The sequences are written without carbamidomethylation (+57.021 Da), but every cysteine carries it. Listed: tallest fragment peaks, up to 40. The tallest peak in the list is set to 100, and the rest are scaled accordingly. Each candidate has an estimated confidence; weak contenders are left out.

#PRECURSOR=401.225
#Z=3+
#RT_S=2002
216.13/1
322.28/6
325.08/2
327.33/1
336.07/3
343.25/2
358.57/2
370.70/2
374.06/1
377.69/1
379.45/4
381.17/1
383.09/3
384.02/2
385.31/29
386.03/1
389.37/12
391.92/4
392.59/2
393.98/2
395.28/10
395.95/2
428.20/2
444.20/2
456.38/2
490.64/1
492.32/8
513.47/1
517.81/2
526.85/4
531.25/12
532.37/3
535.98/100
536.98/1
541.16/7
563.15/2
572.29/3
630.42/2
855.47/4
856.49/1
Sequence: MSKPGAVSTPVK
Certainty: 99%
Mods: none
Theoretical neutral mass: 1200.6536 Da
Share of listed intensity explained: 60%
Backbone bonds with an ion: 6 of 11
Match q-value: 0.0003
From protein: Tight junction protein ZO-1 (Tjp1, A0A0G2K2P5)
Location: 346-357
Taxon: Rattus norvegicus
Measured neutral mass: 1200.653 Da
Residues the ladder does not order: P4-A6, S8-T9, P10-K12
Peak labels: 336.07 b_7^2 | 343.25 y_3 | 395.28 prec-H2O^3 | 492.32 y_10^2 | 526.85 y_11-H2O^2 | 531.25 y_5 | 532.37 y_5 13C | 535.98 y_11^2 | 572.29 b_6 | 855.47 y_9 | 856.49 y_9 13C

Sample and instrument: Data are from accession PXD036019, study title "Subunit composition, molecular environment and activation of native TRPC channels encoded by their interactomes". Species in the dataset: Mus musculus and Rattus norvegicus. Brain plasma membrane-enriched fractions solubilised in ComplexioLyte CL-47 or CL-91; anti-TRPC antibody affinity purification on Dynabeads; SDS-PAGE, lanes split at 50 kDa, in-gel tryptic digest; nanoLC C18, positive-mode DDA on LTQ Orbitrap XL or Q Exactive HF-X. Experimental condition: material: brain plasma membrane-enriched fraction; extract: solubilised in ComplexioLyte CL-91. Enzyme used for proteolysis: trypsin. Expect fragment mass errors of up to 0.5 m/z.